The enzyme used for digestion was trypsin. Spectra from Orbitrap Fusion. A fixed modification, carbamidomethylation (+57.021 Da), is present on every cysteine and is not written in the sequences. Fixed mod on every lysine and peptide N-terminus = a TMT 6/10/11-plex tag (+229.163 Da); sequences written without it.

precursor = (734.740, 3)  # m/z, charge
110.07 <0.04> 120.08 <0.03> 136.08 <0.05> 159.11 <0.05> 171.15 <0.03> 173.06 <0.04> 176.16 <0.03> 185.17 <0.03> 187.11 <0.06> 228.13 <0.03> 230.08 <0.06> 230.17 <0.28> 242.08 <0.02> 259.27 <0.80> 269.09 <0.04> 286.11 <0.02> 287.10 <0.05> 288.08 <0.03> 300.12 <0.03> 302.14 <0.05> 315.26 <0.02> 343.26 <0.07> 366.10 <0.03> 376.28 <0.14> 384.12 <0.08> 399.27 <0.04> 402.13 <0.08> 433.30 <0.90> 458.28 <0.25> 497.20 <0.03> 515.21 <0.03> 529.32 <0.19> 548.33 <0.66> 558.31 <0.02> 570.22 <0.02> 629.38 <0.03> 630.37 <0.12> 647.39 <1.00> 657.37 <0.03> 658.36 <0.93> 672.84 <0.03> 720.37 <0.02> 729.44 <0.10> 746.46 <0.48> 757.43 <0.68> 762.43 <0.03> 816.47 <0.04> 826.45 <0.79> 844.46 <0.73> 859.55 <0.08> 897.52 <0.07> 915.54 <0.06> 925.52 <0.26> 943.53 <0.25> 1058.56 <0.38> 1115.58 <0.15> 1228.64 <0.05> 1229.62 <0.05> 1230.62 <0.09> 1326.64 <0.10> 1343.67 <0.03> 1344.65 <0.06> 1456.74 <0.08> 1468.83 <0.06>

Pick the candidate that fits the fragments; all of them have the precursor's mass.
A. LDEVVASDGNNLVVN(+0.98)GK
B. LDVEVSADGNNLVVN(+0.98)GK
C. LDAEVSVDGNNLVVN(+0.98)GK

Choice C, LDAEVSVDGNNLVVN(+0.98)GK. Ion matches (b and y): 14 for A, 14 for B and 18 for C.

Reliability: very strong
Identified fragments: 159.11 -> VS-CO internal, 173.06 -> DG internal, 187.11 -> VS internal, 228.13 -> NL internal, 230.17 -> cleaved tag, 286.11 -> GNN internal, 287.10 -> DGN internal, 302.14 -> SVD internal, 315.26 -> a1, 343.26 -> b1, 376.28 -> y1, 433.30 -> y2, 458.28 -> b2, 529.32 -> b3, 548.33 -> y3, 629.38 -> y4-H2O, 630.37 -> y4-NH3, 647.39 -> y4, 658.36 -> b4, 729.44 -> y5-NH3, 746.46 -> y5, 757.43 -> b5, 816.47 -> a6, 826.45 -> b6-H2O, 844.46 -> b6, 859.55 -> y6, 915.54 -> a7, 925.52 -> b7-H2O, 943.53 -> b7, 1058.56 -> b8, 1115.58 -> b9, 1229.62 -> b10, 1326.64 -> b11-NH3, 1343.67 -> b11, 1456.74 -> b12